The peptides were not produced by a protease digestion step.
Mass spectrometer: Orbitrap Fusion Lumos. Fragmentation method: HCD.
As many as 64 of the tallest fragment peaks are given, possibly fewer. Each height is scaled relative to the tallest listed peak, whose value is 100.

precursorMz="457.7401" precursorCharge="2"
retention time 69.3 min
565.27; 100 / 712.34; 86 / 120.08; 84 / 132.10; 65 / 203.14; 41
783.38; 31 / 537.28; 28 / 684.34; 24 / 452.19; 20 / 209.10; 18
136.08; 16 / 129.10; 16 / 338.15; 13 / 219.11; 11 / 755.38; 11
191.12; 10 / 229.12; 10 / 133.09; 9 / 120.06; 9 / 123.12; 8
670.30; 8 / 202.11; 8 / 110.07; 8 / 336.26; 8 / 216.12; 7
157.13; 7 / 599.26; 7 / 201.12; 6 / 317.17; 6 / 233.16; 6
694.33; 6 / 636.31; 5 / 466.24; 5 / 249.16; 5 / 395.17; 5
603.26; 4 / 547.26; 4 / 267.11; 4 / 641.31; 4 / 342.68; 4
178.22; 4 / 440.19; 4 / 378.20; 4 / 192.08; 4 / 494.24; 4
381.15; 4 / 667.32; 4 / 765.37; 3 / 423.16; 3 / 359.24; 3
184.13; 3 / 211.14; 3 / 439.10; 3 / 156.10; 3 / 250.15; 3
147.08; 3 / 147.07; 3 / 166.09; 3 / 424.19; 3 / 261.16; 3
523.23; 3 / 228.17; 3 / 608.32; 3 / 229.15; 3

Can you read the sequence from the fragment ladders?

Precursor m/z 457.7401 at 2+ works out to 913.466 Da neutral mass.

b ladder from the N-terminus, baseline proton = 1.007:
b2 209.10: +208.09 = a gap (could be A + H, in either order)
b3 338.15: +129.05 = E
b4 395.17: +57.02 = G
b5 452.19: +57.02 = G
b6 565.27: +113.08 = L/I
b7 712.34: +147.07 = F
b8 783.38: +71.04 = A
Between the last b ion and the whole peptide (MH+ - H2O): 113.08 = L/I

Result: (208.09 Da)EGGLFAL, incomplete where a mass is shown. L is written for L/I.

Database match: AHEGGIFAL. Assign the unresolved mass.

AH weighs 208.096, for the gap of 208.09.
Peptide mass: 913.466 Da (calculated).

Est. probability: 0.99
Explained peaks:
- 110.07: imm. H
- 120.08: imm. F
- 132.10: y1
- 191.12: int FA-CO
- 203.14: y2
- 209.10: b2
- 219.11: int FA
- 233.16: int IF-CO
- 261.16: int IF
- 267.11: int HE
- 338.15: b3
- 381.15: int HEGG
- 395.17: b4
- 424.19: a5
- 452.19: b5
- 537.28: a6
- 547.26: b6-H2O
- 565.27: b6
- 684.34: a7
- 694.33: b7-H2O
- 712.34: b7
- 755.38: a8
- 765.37: b8-H2O
- 783.38: b8